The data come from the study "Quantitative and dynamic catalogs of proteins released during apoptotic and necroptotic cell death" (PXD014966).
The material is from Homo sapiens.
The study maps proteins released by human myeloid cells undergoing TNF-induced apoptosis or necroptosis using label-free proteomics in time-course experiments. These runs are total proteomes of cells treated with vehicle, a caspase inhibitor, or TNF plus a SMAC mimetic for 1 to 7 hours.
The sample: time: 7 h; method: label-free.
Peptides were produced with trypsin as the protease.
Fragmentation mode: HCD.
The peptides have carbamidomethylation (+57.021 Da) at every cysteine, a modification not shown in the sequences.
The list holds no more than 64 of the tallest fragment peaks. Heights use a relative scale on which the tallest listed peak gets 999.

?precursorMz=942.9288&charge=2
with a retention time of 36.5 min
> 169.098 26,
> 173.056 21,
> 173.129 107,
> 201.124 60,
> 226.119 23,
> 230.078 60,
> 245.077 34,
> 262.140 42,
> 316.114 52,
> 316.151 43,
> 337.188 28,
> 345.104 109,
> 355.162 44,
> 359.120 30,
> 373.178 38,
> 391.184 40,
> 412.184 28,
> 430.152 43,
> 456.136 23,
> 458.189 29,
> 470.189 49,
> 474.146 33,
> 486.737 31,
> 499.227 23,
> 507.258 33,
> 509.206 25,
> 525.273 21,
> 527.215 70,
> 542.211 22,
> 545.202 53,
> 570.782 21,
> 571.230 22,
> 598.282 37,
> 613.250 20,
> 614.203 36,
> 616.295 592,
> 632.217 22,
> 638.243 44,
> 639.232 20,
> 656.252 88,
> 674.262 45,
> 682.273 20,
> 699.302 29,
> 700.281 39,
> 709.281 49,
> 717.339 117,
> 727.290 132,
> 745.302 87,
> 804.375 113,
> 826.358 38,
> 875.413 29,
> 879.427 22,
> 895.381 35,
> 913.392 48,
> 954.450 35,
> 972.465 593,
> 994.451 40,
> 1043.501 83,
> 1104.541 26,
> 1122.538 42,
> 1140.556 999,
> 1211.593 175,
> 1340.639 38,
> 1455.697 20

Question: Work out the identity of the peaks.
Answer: y2 +DK = 262.140 | y3 +E = 391.184 | y5 +PQ = 616.295 | y6 +T = 717.339 | y7 +S = 804.375 | y8 +A = 875.413 | y9 +P = 972.465 | y9++ = 486.737 | y10 +A = 1043.501 | y11 +P = 1140.556 | y11++ = 570.782 | y12 +A = 1211.593 | y13 +E = 1340.639 | b2 +SL = 201.124 | b3 +N(deam) = 316.151 | b7 = 674.262 | b8 +A = 745.302 | b10 +PA = 913.392 | y5-H2O = 598.282 | y9-H2O = 954.450 | y11-H2O = 1122.538 | b4-H2O = 355.162 | b5-H2O = 412.184 | b6-H2O = 527.215 | b7-H2O = 656.252 | b8-H2O = 727.290 | b10-H2O = 895.381 | a2 = 173.129 | int. AP = 169.098 | int. N(deam)G = 173.056 | int. PQ = 226.119 | int. N(deam)GG = 230.078 | int. DE = 245.077 | int. DEA = 316.114 | int. APAP = 337.188 | int. N(deam)GGD = 345.104 | int. GGDE = 359.120 | int. PQED = 470.189

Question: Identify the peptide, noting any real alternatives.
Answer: SLN(deam)GGDEAPAPASTPQEDK
Match probability: 0.99
Close rivals: nothing close

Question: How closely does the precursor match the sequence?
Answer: By calculation the m/z is 942.9265, which means an error of +2.4 ppm.

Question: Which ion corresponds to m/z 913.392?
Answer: The m/z 913.392 peak is b10, meaning the first 10 residues (SLNGGDEAPA), charge 1+.

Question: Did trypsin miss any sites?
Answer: Count: 0.

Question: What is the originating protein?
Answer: Differentially expressed in FDCP 6 homolog (DEF6, Q9H4E7), residues 606 to 624.